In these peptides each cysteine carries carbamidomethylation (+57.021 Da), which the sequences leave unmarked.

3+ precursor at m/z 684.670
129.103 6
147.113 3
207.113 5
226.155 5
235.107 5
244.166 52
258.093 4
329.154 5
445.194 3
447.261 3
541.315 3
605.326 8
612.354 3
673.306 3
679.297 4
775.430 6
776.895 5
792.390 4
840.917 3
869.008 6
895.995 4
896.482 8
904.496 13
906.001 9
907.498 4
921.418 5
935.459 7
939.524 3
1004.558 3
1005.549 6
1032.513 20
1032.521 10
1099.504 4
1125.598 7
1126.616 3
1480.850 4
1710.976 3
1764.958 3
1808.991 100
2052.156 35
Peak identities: 147.113 y1 +K, 447.261 y4 +AQT, 605.326 y6 +SA, 775.430 y8 +GL, 935.459 y9 +C, 1032.513 y10 +P, 235.107 b2 +AY, 679.297 b6, 921.418 b8 +LE, 129.103 y1-18, 207.113 a2
What it could be:
#1 AYLSDELEVPCGLSAAQTK: 99%
Mods: only the fixed ones
Molecular formula: C88H142N22O32S
Theoretical neutral mass: 2050.9881 Da
Matched intensity: 19%
Neutral mass: 2050.988 Da
Stretches of unproven order: A1-Y2, L3-E6, L7-E8, G12-L13, S14-A15, A16-T18

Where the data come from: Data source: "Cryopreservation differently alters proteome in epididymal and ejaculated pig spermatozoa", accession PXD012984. This one is from Sus scrofa domesticus. Sample details: material: spermatozoa. The peptides result from digestion with trypsin. MS/MS acquired on TripleTOF 5600.